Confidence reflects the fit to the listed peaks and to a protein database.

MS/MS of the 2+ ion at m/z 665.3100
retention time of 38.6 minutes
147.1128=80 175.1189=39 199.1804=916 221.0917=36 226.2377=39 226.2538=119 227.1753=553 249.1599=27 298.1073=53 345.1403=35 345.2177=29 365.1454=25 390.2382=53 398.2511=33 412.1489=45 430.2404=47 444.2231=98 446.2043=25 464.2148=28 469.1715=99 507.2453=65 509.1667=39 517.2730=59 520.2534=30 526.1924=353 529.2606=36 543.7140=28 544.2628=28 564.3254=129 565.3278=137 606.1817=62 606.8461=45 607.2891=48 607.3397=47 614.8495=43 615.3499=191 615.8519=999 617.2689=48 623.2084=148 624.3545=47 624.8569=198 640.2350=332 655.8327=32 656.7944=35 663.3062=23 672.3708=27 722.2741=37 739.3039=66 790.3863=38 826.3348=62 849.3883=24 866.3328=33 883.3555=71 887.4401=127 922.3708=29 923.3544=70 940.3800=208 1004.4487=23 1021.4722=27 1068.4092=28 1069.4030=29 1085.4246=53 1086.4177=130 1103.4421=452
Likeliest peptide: IIYGGSVNGGNC[+47.9847]K
Certainty: probable, 90%
Elemental formula: C54H88N16O21S
Protein: Triosephosphate isomerase, cytosolic (CTIMC, P48491)
Observed mass: 1328.605 Da
Annotated peaks:
147.1128=80[y1] 175.1189=39[?] 199.1804=916[a2] 221.0917=36[int. YG] 226.2377=39[?] 226.2538=119[?] 227.1753=553[b2] 249.1599=27[?] 298.1073=53[y2] 345.1403=35[?] 345.2177=29[?] 365.1454=25[int. YGGS] 390.2382=53[b3] 398.2511=33[?] 412.1489=45[y3] 430.2404=47[?] 444.2231=98[?] 446.2043=25[?] 464.2148=28[?] 469.1715=99[y4] 507.2453=65[?] 509.1667=39[y5-NH3] 517.2730=59[?] 520.2534=30[?] 526.1924=353[y5] 529.2606=36[?] 543.7140=28[y11-NH3 2+] 544.2628=28[?] 564.3254=129[?] 565.3278=137[?] 606.1817=62[?] 606.8461=45[?] 607.2891=48[?] 607.3397=47[?] 614.8495=43[?] 615.3499=191[?] 615.8519=999[?] 617.2689=48[?] 623.2084=148[y6-NH3] 624.3545=47[?] 624.8569=198[?] 640.2350=332[y6] 655.8327=32[?] 656.7944=35[precursor-NH3 2+] 663.3062=23[?] 672.3708=27[b7-H2O] 722.2741=37[y7-NH3] 739.3039=66[y7] 790.3863=38[?] 826.3348=62[y8] 849.3883=24[?] 866.3328=33[y9-NH3] 883.3555=71[y9] 887.4401=127[?] 922.3708=29[y10-H2O] 923.3544=70[y10-NH3] 940.3800=208[y10] 1004.4487=23[?] 1021.4722=27[?] 1068.4092=28[?] 1069.4030=29[?] 1085.4246=53[y11-H2O] 1086.4177=130[y11-NH3] 1103.4421=452[y11]

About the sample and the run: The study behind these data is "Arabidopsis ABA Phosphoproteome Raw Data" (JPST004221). The sample analysed here came from Arabidopsis thaliana. Protease: trypsin. Precursors were fragmented using HCD; instrument: Q Exactive.